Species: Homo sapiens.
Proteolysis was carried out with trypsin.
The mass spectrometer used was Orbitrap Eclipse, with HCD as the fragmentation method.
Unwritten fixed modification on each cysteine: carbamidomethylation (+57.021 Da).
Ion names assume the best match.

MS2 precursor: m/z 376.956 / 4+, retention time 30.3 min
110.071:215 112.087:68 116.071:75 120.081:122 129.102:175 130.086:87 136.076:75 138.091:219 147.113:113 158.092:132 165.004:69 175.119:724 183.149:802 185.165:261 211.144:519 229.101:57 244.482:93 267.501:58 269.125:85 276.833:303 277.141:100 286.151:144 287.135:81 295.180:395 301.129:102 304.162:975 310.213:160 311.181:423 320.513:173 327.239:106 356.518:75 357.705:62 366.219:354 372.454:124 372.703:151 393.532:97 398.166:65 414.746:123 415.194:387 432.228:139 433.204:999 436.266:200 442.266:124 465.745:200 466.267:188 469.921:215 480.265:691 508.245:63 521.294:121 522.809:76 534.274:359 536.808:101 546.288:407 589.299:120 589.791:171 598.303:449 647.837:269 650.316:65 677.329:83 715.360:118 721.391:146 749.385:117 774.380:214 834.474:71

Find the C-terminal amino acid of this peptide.
Arginine, written R.

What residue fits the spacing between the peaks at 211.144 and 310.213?
Observed 99.069, residue mass 99.068, matched to valine (V).

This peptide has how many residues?
12 residues long.

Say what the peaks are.
175.119 = y1 +R | 304.162 = y2 +E | 433.204 = y3 +E | 546.288 = y4 +L | 677.329 = y5 +M | 774.380 = y6 +P | 465.745 = y7(2+) +R | 534.274 = y8(2+) +H | 356.518 = y8(3+) | 598.303 = y9(2+) +Q | 647.837 = y10(2+) +V | 432.228 = y10(3+) | 469.921 = y11(3+) +I | 211.144 = b2 +PI | 310.213 = b3 +V | 366.219 = b6(2+) +QHR | 244.482 = b6(3+) | 414.746 = b7(2+) +P | 276.833 = b7(3+) | 480.265 = b8(2+) +M | 320.513 = b8(3+) | 536.808 = b9(2+) +L | 158.092 = y1-17 | 286.151 = y2-18 | 287.135 = y2-17 | 415.194 = y3-18 | 589.299 = y9-18(2+) | 589.791 = y9-17(2+) | 357.705 = b6-17(2+) | 183.149 = a2 | 372.454 = parent-18(4+) | 372.703 = parent-17(4+) | 229.101 = PM internal | 521.294 = VQHR internal | 110.071 = imm(H) | 112.087 = imm(R-17)

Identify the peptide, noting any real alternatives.
  PIVQHRPMLEER: very strong, 99%

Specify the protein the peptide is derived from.
Signal transducer and activator of transcription 3 (STAT3, P40763), residues 297 to 308.